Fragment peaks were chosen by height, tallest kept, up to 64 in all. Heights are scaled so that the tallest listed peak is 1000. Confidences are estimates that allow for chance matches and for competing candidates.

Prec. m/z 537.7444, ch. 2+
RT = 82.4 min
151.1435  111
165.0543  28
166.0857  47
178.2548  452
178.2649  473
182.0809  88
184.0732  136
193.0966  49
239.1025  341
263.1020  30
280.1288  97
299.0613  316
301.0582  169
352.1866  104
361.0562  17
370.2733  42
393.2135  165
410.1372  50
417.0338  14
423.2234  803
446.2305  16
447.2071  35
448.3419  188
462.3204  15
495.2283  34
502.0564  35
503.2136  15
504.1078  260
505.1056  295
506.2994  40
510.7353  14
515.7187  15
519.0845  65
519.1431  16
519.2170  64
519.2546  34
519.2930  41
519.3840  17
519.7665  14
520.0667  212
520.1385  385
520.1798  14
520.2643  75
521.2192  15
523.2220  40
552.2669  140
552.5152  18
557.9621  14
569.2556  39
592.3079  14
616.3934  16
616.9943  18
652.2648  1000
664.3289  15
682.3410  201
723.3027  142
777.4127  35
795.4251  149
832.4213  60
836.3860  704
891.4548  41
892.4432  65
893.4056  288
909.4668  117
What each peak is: y1 +Y at 182.0809; y2 +G at 239.1025; y3 +L at 352.1866; y4 +A at 423.2234; y5 +E at 552.2669; b3 +DM(+15.99)F at 410.1372; b4 +L at 523.2220; b5 +E at 652.2648; b6 +A at 723.3027; b7 +L at 836.3860; b8 +G at 893.4056; a4 at 495.2283
Candidate peptides:
1. DM(+15.99)FLEALGY, 0.99
Formula: C49H71N9O16S; Error: +0.3 ppm; Intensity explained: 44%; Protein match: PDZ and LIM domain protein 5 (PDLIM5, Q96HC4); Protein positions: 549-557; Organism: Homo sapiens; Measured neutral mass: 1073.474 Da
Likely co-fragmented peptide: ELPDNILNF (2+, m/z 537.78): y1 at 166.0857; y2 at 280.1288; y3 at 393.2135; y4 at 506.2994; b5 at 569.2556; b6 at 682.3410; b7 at 795.4251; y7 at 832.4213; b8 at 909.4668

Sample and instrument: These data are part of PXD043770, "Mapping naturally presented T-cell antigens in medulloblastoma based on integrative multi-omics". The sample analysed here came from Homo sapiens. Sample conditions: material: brain tumor tissue; clinical group: medulloblastoma; extract: HLA class I immunoprecipitation (W6/32). These are peptides measured without any protease digest. Spectra were acquired by CID fragmentation; the instrument was Orbitrap Fusion Lumos.